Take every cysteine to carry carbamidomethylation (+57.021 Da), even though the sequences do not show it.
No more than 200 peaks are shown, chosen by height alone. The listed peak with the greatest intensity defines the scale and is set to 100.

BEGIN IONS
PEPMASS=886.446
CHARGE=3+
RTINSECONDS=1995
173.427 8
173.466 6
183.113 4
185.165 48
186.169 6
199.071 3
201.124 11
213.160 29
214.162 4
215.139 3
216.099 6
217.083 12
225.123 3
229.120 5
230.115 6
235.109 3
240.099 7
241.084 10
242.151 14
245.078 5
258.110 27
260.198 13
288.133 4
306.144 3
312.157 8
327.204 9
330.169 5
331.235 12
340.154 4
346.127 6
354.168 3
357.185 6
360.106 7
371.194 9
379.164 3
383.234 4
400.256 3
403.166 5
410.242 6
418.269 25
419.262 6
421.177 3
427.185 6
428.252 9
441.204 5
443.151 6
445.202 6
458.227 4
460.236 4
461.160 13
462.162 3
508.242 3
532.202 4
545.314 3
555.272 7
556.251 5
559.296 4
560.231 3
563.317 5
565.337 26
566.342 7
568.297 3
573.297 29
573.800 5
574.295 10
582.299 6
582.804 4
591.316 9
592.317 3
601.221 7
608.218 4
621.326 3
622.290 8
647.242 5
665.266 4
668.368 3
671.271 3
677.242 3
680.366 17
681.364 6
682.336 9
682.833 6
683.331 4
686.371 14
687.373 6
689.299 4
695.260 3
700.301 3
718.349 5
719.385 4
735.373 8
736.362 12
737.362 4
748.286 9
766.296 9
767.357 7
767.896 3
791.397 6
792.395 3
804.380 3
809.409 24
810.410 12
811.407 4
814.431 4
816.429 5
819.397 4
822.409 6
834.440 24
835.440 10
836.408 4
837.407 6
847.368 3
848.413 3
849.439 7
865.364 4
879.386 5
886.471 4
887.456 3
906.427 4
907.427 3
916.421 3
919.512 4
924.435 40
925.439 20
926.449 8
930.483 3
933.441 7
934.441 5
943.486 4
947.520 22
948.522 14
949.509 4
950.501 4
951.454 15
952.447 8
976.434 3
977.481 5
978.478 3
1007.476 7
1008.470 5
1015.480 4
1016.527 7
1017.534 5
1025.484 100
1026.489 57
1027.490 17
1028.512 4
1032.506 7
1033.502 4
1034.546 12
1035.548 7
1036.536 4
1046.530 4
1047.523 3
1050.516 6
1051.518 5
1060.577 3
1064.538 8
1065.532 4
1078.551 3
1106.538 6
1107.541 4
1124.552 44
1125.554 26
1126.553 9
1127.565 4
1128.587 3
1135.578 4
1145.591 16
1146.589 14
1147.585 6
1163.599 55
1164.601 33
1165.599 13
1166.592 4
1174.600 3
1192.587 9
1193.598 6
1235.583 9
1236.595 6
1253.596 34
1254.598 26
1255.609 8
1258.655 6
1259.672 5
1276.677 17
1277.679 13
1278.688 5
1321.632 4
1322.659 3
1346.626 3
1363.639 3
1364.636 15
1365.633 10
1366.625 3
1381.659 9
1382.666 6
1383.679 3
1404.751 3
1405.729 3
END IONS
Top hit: IVNTYKDISEIQEVTDEDFSAIK
Certainty: firm
PTMs: none
Calculated monoisotopic mass: 2656.3120 Da
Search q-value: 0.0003
Protein's organism: Fusobacterium nucleatum
Interpreted peaks: 260.198 y2 +IK; 331.235 y3 +A; 418.269 y4 +S; 565.337 y5 +F; 680.366 y6 +D; 809.409 y7 +E; 924.435 y8 +D; 1025.484 y9 +T; 1124.552 y10 +V; 1253.596 y11 +E; 1381.659 y12 +Q; 213.160 b2 +IV; 327.204 b3 +N; 428.252 b4 +T; 591.316 b5 +Y; 834.440 b7 +KD; 947.520 b8 +I; 1034.546 b9 +S; 1163.599 b10 +E; 582.299 b10++; 1276.677 b11 +I; 1404.751 b12 +Q; 400.256 y4-H2O; 201.124 y4-NH3++; 791.397 y7-H2O; 906.427 y8-H2O; 1007.476 y9-H2O; 1106.538 y10-H2O; 1235.583 y11-H2O; 1363.639 y12-H2O; 1364.636 y12-NH3; 410.242 b4-H2O; 816.429 b7-H2O; 1145.591 b10-H2O; 185.165 a2; 199.071 internal SE-H2O; 216.099 internal NT; 217.083 internal SE; 229.120 internal DI; 230.115 internal QE-CO; 235.109 internal FS; 240.099 internal QE-H2O; 242.151 internal IQ; 245.078 internal DE; 258.110 internal QE; 288.133 internal FSA-H2O; 306.144 internal FSA; 312.157 internal ISE-H2O; 330.169 internal ISE; 346.127 internal TDE; 360.106 internal DED; 371.194 internal EIQ; 379.164 internal NTY; 421.177 internal DFSA; 458.227 internal SEIQ; 508.242 internal TYKD; 186.169 a2 13C; 214.162 b2 13C; 566.342 y5 13C; 582.804 b10++ 13C; 592.317 b5 13C; 681.364 y6 13C; 792.395 y7-H2O 13C; 810.410 y7 13C; 811.407 y7 13C2; 835.440 b7 13C; 907.427 y8-H2O 13C; 925.439 y8 13C; 926.449 y8 13C2; 948.522 b8 13C; 1008.470 y9-H2O 13C; 1026.489 y9 13C; 1027.490 y9 13C2; 1035.548 b9 13C; 1107.541 y10-H2O 13C; 1125.554 y10 13C; 1126.553 y10 13C2; 1127.565 y10 13C3; 1146.589 b10-H2O 13C; 1147.585 b10-H2O 13C2; 1164.601 b10 13C; 1165.599 b10 13C2; 1236.595 y11-H2O 13C; 1254.598 y11 13C; 1255.609 y11 13C2; 1277.679 b11 13C; 1278.688 b11 13C2; 1365.633 y12-NH3 13C; 1366.625 y12-NH3 13C2; 1382.666 y12 13C; 1383.679 y12 13C2

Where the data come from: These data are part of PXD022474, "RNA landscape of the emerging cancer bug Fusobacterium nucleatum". Derived from Fusobacterium nucleatum subsp. nucleatum ATCC 23726. Proteins alkylated, acetone precipitated and trypsin digested; peptides desalted and analysed by nano LC-MS/MS on an Orbitrap Fusion with PicoView ion source. Conditions of this sample: strain: ATCC 23726. The proteins underwent trypsin digestion. Tandem mass spectra were obtained on Orbitrap Fusion by means of HCD fragmentation.